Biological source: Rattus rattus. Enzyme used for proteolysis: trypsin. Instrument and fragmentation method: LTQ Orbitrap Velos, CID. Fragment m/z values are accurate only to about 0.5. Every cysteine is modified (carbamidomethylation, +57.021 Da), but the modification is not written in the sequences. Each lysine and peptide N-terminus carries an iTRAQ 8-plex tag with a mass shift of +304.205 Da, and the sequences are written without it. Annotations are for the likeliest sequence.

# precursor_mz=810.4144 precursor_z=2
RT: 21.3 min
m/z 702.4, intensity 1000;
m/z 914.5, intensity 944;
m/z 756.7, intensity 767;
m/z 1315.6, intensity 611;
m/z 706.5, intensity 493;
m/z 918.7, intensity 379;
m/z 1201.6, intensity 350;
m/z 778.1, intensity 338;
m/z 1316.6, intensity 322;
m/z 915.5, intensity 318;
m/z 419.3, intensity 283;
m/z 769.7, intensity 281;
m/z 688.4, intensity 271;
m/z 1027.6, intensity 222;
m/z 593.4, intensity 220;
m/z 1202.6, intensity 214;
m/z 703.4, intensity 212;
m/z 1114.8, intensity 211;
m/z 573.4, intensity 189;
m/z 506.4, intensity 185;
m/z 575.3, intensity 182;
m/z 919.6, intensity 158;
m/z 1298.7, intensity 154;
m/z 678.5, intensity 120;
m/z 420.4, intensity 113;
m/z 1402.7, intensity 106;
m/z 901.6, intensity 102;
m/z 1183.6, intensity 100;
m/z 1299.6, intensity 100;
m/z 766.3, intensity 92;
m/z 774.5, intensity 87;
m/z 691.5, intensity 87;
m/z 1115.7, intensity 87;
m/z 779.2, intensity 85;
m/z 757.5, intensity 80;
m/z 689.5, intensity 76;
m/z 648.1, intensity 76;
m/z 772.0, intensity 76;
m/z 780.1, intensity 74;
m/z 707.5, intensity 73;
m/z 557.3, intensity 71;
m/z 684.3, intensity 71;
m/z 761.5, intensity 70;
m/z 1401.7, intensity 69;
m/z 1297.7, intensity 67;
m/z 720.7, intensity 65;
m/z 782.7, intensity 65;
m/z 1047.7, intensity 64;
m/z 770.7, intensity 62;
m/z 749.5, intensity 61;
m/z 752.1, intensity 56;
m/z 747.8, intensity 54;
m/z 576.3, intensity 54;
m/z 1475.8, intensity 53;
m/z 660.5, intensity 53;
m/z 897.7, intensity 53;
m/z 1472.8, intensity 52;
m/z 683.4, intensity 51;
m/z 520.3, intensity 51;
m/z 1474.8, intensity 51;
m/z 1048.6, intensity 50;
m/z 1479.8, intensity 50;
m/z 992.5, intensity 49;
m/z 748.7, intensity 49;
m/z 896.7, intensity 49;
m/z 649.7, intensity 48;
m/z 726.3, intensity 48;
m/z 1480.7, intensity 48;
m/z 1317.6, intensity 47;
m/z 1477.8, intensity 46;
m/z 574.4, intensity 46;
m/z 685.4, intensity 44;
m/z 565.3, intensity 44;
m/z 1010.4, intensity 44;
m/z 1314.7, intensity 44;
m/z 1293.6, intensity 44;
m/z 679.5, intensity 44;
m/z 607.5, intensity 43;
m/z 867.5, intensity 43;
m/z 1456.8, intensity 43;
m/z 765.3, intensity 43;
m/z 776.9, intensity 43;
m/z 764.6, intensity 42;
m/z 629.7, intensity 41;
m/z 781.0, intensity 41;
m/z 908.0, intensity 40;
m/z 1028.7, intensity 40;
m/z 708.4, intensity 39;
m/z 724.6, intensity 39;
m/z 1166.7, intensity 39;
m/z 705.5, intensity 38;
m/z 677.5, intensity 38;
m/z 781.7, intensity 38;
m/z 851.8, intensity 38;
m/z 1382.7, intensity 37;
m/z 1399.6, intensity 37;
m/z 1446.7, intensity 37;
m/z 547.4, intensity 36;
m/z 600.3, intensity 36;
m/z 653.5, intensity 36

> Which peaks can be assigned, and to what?
573.4: y5 | 702.4: y6 | 914.5: y8 | 1027.6: y9 | 1114.8: y10 | 1201.6: y11 | 419.3: b1 | 506.4: b2 | 593.4: b3 | 706.5: b4 | 918.7: b6 | 1047.7: b7 | 684.3: y6-H2O | 1183.6: y11-H2O | 575.3: b3-H2O | 688.4: b4-H2O | 901.6: b6-NH3 | 565.3: a3 | 678.5: a4 | 420.4: b1+i | 574.4: y5+i | 703.4: y6+i | 707.5: b4+i | 915.5: y8+i | 919.6: b6+i | 1028.7: y9+i | 1048.6: b7+i | 1115.7: y10+i | 1202.6: y11+i

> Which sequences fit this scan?
NSSLPDENNVAR, near certain, 99%

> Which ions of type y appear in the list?
y5, y6, y8, y9, y10 and y11.

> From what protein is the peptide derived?
Ecotropic viral integration site 5-like (Evi5l, A0A0G2K1A4, Rattus norvegicus), residues 508 to 519.